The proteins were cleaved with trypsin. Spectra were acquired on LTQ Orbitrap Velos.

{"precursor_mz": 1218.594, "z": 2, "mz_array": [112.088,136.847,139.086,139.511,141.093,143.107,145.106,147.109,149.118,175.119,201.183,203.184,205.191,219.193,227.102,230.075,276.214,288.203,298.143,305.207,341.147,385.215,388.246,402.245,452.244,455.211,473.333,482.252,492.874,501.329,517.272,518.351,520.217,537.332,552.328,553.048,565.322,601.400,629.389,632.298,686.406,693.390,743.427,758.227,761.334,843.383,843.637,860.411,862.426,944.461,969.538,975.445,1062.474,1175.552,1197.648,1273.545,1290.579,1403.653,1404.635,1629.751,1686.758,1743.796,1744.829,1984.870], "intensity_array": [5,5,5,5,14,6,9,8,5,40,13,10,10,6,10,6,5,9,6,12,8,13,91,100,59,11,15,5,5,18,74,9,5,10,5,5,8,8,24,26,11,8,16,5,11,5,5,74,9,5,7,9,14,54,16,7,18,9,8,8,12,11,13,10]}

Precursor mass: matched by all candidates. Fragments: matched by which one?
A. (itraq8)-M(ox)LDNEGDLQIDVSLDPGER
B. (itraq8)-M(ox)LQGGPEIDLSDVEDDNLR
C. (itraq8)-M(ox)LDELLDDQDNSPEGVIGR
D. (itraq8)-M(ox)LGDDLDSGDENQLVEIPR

It is B, (itraq8)-M(ox)LQGGPEIDLSDVEDDNLR. In terms of matched b and y ions, the counts are 3 for A, 18 for B, 3 for C and 3 for D.

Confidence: secure
Assignments: 175.119 -> y1, 288.203 -> y2, 402.245 -> y3, 517.272 -> y4, 632.298 -> y5, 761.334 -> y6, 860.411 -> y7, 975.445 -> y8, 1062.474 -> y9, 1175.552 -> y10, 1290.579 -> y11, 1403.653 -> y12, 1629.751 -> y14, 1686.758 -> y15, 1743.796 -> y16, 452.244 -> b1, 565.322 -> b2, 693.390 -> b3, 385.215 -> y3-17, 843.383 -> y7-17, 1273.545 -> y11-17, 501.329 -> b2-64, 629.389 -> b3-64, 537.332 -> a2, 227.102 -> internal-PE, 230.075 -> internal-DN, 341.147 -> internal-GGPE, 455.211 -> internal-PEID, 112.088 -> imm R-17